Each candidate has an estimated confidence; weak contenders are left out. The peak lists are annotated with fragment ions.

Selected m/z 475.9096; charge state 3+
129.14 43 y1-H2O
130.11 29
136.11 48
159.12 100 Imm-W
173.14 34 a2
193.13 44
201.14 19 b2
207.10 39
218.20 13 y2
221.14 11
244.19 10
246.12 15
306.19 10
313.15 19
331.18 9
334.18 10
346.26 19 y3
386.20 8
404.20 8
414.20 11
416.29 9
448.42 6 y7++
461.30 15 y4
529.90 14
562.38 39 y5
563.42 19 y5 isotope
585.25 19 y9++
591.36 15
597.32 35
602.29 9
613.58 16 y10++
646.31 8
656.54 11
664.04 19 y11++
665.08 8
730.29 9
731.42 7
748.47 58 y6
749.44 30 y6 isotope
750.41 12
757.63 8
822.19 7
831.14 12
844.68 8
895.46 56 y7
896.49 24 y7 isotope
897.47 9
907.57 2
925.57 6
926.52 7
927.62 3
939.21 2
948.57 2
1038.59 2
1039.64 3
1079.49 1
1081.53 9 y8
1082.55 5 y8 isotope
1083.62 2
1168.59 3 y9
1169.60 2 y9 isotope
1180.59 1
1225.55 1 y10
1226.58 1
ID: VTGSWFWTDKAK
Confidence: high, 99%
Formula: C68H96N16O18; Theoretical neutral mass: 1424.7089 Da; Mass error: -1.3 ppm; Bond coverage: 10 of 11; Organism: Mus musculus

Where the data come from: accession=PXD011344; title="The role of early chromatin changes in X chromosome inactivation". Derived from Mus musculus. Recorded for this sample: strain: TX1072 female embryonic stem cell line or derived clone; material: embryonic stem cell nuclear extract; extract: anti-FLAG immunoprecipitation, on-bead digest. The digestion used trypsin. Instrument = Orbitrap Fusion; fragmentation = HCD. Fragment masses are of low resolution, good to about 0.5 m/z.